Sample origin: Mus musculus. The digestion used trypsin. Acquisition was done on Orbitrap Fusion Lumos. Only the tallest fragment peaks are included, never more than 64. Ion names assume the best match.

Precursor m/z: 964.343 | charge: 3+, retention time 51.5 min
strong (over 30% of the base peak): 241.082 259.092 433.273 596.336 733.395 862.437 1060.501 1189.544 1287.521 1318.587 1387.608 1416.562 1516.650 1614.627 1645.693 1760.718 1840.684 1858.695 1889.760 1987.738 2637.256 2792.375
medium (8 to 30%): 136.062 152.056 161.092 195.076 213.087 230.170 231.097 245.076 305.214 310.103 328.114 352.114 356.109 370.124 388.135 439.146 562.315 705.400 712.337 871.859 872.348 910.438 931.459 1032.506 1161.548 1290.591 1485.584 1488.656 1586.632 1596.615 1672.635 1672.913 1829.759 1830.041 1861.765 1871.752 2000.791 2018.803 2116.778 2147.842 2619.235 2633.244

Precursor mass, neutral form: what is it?
M = (m/z − 1.00728) × 3 = 2890.007 Da.

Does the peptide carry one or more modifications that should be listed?
Yes. Present: a TMTpro tag on the N-terminus, phosphorylation on S5 and phosphorylation on S9.

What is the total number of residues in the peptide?
Residue count: 20.

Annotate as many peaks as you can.
y2 = 161.09, b1 = 433.27, b2 = 596.34, b3 = 733.40, b4 = 862.44, b7 = 1287.52, b8 = 1416.56, b5-H3PO4 = 931.46, b6-H3PO4 = 1060.50, b7-H3PO4 = 1189.54, b8-H3PO4 = 1318.59, b9-H3PO4 = 1485.58, b10-H3PO4 = 1614.63, b12-H3PO4 = 1858.70, b13-H3PO4 = 1987.74, b14-H3PO4 = 2116.78, a3 = 705.40, int EEE-H2O = 370.12, int EEE = 388.14, cleaved tag = 305.21

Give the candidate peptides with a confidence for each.
[TMTpro]-QYHES[Phospho]EEES[Phospho]EEDEEEEEEAA (99%)

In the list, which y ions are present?
y2.

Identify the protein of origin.
Probable RNA-binding protein EIF1AD (Eif1ad, Q3THJ3), residues 151 to 170.

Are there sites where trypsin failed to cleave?
Missed sites: 0.